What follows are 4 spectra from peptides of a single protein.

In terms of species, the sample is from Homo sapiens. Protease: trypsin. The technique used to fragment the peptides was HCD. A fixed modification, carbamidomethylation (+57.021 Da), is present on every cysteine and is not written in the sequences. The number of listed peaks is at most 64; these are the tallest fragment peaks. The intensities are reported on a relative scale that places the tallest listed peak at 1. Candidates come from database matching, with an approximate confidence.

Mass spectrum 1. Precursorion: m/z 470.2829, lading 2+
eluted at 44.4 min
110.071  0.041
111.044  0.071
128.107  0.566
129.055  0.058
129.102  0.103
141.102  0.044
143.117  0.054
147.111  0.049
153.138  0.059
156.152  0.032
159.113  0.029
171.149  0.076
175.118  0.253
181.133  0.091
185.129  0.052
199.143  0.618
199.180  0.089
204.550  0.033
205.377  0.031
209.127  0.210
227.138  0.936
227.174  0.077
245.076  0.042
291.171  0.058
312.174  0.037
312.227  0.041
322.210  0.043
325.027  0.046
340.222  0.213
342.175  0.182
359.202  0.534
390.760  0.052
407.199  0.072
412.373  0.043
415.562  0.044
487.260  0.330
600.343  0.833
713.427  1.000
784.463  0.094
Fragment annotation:
ion	m/z
y1	175.118
y3	359.202
y4	487.260
y5	600.343
y6	713.427
y7	784.463
b2	227.138
b3	340.222
y3-NH3	342.175
b2-H2O	209.127
b3-H2O	322.210
a1	128.107
a2	199.143
a3	312.227
int(AL)	185.129
int(LI-CO)	199.180
int(LI)	227.174
Shortlist:
  [Acetyl]-LALIQPSR | high

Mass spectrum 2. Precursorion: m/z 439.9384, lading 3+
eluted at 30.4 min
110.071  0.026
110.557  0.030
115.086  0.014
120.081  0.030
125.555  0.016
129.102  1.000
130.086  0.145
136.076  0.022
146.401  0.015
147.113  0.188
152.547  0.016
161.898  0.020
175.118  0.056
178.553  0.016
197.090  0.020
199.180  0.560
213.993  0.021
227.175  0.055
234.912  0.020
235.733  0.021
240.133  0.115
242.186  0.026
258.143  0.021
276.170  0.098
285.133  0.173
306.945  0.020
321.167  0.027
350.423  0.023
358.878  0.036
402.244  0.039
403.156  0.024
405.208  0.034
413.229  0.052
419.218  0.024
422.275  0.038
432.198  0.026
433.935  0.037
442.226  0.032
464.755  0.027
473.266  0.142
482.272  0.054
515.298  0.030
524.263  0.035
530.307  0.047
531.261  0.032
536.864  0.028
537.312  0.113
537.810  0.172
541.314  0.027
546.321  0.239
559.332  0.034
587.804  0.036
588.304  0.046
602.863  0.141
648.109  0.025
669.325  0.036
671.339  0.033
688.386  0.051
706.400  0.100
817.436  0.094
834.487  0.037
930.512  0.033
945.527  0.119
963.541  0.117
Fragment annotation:
ion	m/z
y1	147.113
y3	422.275
y4	559.332
y5	706.400
y6	834.487
y7	963.541
y7++	482.272
y8++	546.321
y9++	602.863
y9+++	402.244
b2	227.175
y1-H2O	129.102
y1-NH3	130.086
y7-H2O	945.527
y7-H2O++	473.266
y8-H2O++	537.312
y8-NH3++	537.810
a2	199.180
parent-H2O+++	433.935
int(KE-H2O)	240.133
int(LK)	242.186
int(KE)	258.143
int(KF)	276.170
int(FH)	285.133
int(KFH)	413.229
int(FHF)	432.198
imm. H	110.071
imm. F	120.081
Shortlist:
  LLKEKFHFKK | high

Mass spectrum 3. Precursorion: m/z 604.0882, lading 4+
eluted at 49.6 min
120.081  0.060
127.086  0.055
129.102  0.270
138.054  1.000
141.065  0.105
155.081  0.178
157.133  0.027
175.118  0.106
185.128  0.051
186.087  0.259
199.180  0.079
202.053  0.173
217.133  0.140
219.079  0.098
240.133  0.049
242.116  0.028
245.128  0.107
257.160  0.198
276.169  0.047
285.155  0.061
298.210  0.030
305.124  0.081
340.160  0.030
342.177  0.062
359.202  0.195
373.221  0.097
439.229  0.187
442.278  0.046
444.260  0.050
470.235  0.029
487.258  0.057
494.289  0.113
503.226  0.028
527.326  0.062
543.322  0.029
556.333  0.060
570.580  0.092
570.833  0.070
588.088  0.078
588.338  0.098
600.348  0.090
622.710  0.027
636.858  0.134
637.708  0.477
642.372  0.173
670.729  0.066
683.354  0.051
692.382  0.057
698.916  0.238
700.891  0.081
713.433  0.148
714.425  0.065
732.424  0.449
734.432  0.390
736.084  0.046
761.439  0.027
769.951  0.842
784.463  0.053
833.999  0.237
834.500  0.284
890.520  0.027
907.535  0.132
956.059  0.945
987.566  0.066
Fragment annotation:
ion	m/z
y1	175.118
y3	359.202
y4	487.258
y5	600.348
y6	713.433
y7	784.463
y9++	527.326
y11++	642.372
y12++	698.916
y13++	734.432
y14++	769.951
y15++	833.999
y15+++	556.333
y16++	907.535
y17++	956.059
y17+++	637.708
y18+++	670.729
y21+++	732.424
b2	219.079
b6	503.226
y3-NH3	342.177
y4-NH3	470.235
y14-NH3++	761.439
b2-CH4SO	155.081
b5-CH4SO	340.160
b6-CH4SO	439.229
parent-CH4SO++++	588.088
int(AL-CO)	157.133
int(AL)	185.128
int(GGA)	186.087
int(PF-CO)	217.133
int(PF)	245.128
int(FK)	276.169
int(GGAV)	285.155
int(LAL)	298.210
int(PFK)	373.221
int(PFKA)	444.260
imm. F	120.081
parent-CH4SO++++ isotope	588.338
y15++ isotope	834.500
Shortlist:
  AM[Oxidation]GGAVPFKAALTERLALIQPSR | high

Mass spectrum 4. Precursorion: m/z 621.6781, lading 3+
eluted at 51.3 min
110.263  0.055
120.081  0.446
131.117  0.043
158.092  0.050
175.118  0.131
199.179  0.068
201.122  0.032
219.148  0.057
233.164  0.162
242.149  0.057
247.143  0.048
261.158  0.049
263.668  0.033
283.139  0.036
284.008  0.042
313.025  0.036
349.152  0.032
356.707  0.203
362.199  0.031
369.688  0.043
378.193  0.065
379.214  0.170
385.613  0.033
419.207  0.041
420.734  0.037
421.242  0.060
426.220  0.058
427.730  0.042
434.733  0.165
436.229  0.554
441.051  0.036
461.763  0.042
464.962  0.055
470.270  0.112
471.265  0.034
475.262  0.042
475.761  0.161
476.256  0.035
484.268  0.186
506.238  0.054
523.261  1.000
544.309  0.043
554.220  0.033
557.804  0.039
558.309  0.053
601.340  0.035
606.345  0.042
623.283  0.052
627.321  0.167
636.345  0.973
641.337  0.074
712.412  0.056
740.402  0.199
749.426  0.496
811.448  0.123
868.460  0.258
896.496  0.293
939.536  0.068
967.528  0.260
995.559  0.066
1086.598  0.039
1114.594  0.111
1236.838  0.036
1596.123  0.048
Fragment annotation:
ion	m/z
y1	175.118
y4	436.229
y5	523.261
y6	636.345
y7	749.426
y8	896.496
y9	995.559
y14++	811.448
b2	242.149
b5	641.337
b6	740.402
b7	868.460
b7++	434.733
b8	967.528
b8++	484.268
b9	1114.594
b9++	557.804
y1-NH3	158.092
y4-NH3	419.207
y5-NH3	506.238
b7-NH3++	426.220
b8-H2O++	475.262
a6	712.412
a8	939.536
a9	1086.598
int(IS)	201.122
int(VF-CO)	219.148
int(FL-CO)	233.164
int(VF)	247.143
int(FL)	261.158
int(SGGF)	349.152
imm. F	120.081
b9++ isotope	558.309
Shortlist:
  LQERNVQVFLISGGFR | high

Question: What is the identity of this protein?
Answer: Phosphoserine phosphatase (PSPH, P78330).

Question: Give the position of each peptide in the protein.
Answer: AMGGAVPFKAALTERLALIQPSR (51-73), LALIQPSR (66-73), LQERNVQVFLISGGFR (98-113), LLKEKFHFKK (164-173).

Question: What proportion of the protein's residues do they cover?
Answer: In residues: 49 of 225, or 22%.